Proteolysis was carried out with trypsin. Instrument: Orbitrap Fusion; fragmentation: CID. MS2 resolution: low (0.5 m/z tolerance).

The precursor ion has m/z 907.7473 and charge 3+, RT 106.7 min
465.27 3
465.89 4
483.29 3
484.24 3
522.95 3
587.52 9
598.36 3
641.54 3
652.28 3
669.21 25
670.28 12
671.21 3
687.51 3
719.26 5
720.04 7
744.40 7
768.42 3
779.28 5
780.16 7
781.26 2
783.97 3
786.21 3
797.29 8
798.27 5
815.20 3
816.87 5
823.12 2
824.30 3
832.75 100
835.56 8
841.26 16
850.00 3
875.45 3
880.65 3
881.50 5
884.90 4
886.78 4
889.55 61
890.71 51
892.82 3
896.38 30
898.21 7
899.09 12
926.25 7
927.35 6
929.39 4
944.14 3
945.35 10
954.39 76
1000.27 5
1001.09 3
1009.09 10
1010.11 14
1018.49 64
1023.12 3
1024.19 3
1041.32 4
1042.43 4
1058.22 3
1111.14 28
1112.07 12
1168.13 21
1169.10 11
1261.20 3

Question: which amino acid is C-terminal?
R = arginine.

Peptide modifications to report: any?
Yes. Reportable: a TMT 6/10/11-plex tag on K19.

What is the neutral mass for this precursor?
Subtract 1.00728 from the m/z and multiply the result by 3: 2720.220 Da.

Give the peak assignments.
929.39 is y5, 783.97 is y10^2+, 832.75 is y11^2+ +P, 889.55 is y12^2+ +N, 954.39 is y13^2+ +E, 1111.14 is y15^2+ +WQ, 1168.13 is y16^2+ +N, 1261.20 is y18^2+ +GE, 841.26 is y18^3+, 815.20 is b7, 1009.09 is y14-H2O^2+, 797.29 is b7-H2O, 587.52 is y7^2+ or y12-H2O^3+, 669.21 is b6-H2O or y8^2+, 945.35 is y13-H2O^2+ or y13-NH3^2+

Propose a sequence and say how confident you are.
EAGENWQENPETYEDSFYK[TMT6plex]R, probability 0.99